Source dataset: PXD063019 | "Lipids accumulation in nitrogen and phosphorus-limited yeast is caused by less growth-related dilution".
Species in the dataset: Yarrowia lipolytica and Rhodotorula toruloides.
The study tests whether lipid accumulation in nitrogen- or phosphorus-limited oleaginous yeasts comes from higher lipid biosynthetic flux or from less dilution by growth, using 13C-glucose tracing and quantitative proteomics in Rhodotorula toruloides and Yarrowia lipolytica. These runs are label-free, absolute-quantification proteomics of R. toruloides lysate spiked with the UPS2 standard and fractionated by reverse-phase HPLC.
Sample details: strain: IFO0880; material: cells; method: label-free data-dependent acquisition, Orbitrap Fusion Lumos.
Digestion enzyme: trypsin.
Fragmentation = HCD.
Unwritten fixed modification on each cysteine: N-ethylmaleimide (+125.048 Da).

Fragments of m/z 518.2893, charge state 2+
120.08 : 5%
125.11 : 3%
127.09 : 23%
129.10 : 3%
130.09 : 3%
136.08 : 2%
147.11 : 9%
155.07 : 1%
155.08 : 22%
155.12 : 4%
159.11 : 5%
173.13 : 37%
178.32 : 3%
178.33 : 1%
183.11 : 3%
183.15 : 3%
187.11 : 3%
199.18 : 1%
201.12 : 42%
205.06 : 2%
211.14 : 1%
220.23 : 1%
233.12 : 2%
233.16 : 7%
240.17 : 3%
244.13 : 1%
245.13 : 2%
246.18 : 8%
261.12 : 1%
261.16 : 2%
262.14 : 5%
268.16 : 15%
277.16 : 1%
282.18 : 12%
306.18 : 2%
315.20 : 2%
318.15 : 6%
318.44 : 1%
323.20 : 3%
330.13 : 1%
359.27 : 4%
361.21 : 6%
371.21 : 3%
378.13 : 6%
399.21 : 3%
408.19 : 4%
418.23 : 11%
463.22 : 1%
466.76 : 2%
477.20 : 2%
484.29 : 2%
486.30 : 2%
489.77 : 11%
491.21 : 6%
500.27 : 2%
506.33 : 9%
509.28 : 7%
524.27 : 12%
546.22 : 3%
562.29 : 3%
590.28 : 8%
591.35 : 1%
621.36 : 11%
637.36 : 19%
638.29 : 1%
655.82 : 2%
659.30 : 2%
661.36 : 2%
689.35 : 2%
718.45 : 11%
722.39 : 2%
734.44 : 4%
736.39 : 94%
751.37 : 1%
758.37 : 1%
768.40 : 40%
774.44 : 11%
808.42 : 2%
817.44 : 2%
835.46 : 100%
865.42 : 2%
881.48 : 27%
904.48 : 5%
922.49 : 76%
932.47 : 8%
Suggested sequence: LSVN[+0.9840]DFIVK
How sure: very strong
Alternative assignments: none in contention
Mods: deamidation on N4; Formula: C48H78N10O15; Calculated monoisotopic mass: 1034.5648 Da; Error: -0.7 ppm; Explained intensity: 60%; Bond coverage: 8 of 8; Neutral mass: 1034.564 Da; Order not fixed by the main ion series: none
Assignments: 147.11: y1+, 246.18: y2+, 359.27: y3+, 506.33: y4+, 621.36: y5+, 736.39: y6+, 835.46: y7+, 418.23: y7++, 922.49: y8+, 201.12: b2+, 129.10: y1-H2O+, 130.09: y1-NH3+, 817.44: y7-H2O+, 904.48: y8-H2O+, 183.11: b2-H2O+, 282.18: b3-H2O+, 659.30: b6-H2O+, 173.13: a2+, 509.28: precursor-H2O++, 159.11: internal SV-CO, 187.11: internal SV, 233.16: internal FI-CO, 261.16: internal FI, 330.13: internal VN[+0.9840]D, 378.13: internal N[+0.9840]DF, 491.21: internal N[+0.9840]DFI, 120.08: imm F